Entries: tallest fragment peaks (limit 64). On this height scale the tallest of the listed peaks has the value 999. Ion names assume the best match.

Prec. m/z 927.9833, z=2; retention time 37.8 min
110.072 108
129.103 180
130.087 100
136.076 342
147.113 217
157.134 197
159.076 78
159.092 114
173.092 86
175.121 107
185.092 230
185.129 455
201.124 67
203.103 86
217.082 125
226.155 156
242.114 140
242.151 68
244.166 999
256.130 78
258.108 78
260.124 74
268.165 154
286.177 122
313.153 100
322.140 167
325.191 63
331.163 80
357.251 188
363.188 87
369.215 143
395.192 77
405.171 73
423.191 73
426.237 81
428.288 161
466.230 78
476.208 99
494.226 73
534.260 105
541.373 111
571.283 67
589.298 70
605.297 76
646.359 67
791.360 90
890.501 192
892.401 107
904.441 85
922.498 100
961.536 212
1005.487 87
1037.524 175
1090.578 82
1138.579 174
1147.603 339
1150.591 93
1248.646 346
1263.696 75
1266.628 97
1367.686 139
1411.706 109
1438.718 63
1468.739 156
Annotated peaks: {"y1-H2O": 129.103, "y1-NH3": 130.087, "immonium Y": 136.076, "y1": 147.113, "a2": 157.134, "internal-TG": 159.076, "internal-AT": 173.092, "internal-TT-H2O": 185.092, "b2": 185.129, "internal-TT": 203.103, "y2-H2O": 226.155, "internal-TTG-H2O": 242.114, "y2": 244.166, "internal-GEA": 258.108, "internal-TTG": 260.124, "b3-H2O": 268.165, "b3": 286.177, "internal-TGY": 322.140, "internal-ATTG": 331.163, "y3": 357.251, "b4-H2O": 369.215, "internal-TTGY": 423.191, "b5-H2O": 426.237, "y4": 428.288, "y5": 541.373, "b6-H2O": 589.298, "y8": 890.501, "y9": 961.536, "y10": 1090.578, "y11": 1147.603, "y12": 1248.646, "y13": 1411.706, "y14": 1468.739}
Interpretation: IATTGYTGEAGYEIALPK (prob. 0.99)
PTMs: none
Formula: C84H131N19O28
Theoretical neutral mass: 1853.9411 Da
Mass error: +5.9 ppm
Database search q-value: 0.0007

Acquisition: Peptides were generated by digestion with trypsin. Spectrometer: Q Exactive.